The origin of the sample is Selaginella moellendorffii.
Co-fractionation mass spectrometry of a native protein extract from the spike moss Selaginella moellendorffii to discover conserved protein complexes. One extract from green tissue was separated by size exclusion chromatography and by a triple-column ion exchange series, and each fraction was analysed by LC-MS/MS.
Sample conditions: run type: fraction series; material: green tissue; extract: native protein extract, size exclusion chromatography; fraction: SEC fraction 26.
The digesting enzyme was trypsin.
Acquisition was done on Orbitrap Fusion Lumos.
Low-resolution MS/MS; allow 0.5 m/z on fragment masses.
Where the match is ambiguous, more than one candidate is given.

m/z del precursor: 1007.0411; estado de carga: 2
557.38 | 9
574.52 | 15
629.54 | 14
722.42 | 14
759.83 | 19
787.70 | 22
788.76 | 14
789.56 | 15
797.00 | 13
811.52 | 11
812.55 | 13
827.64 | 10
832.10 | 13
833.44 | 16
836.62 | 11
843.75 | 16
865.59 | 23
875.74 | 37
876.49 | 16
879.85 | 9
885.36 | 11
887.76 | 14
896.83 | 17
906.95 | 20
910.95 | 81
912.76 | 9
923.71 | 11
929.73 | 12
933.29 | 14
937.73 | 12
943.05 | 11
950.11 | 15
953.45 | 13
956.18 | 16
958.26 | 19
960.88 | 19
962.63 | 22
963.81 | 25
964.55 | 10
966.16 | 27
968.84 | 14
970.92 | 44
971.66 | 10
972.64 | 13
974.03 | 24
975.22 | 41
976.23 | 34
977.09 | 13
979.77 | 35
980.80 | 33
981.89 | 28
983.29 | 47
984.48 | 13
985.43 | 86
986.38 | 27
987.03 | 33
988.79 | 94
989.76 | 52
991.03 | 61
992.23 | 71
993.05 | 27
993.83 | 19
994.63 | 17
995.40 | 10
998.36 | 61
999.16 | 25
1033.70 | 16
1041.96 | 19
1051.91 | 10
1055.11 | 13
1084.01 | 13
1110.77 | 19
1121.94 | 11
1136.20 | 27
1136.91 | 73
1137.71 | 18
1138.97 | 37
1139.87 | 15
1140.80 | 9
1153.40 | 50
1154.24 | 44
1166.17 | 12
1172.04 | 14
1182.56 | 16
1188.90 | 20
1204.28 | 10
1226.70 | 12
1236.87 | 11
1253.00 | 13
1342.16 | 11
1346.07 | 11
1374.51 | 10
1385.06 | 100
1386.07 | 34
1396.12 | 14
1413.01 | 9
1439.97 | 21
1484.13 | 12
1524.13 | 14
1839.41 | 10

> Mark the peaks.
ion	m/z
y5	574.52
y8	875.74
y11	1188.90
y13	1385.06
y17++	906.95
y18++	963.81
b6	629.54
b9	896.83
b11	1138.97
b14	1439.97
p-H2O++	998.36
b11 13C	1139.87
y13 13C	1386.07

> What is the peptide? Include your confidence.
#1 SNGTLRPVAIELSTPSSQR, confident, 99%

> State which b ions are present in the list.
b6, b9, b11 and b14.

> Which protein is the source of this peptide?
Lipoxygenase (LOX11, D8R2L3), residues 451 to 469.

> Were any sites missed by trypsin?
It has none.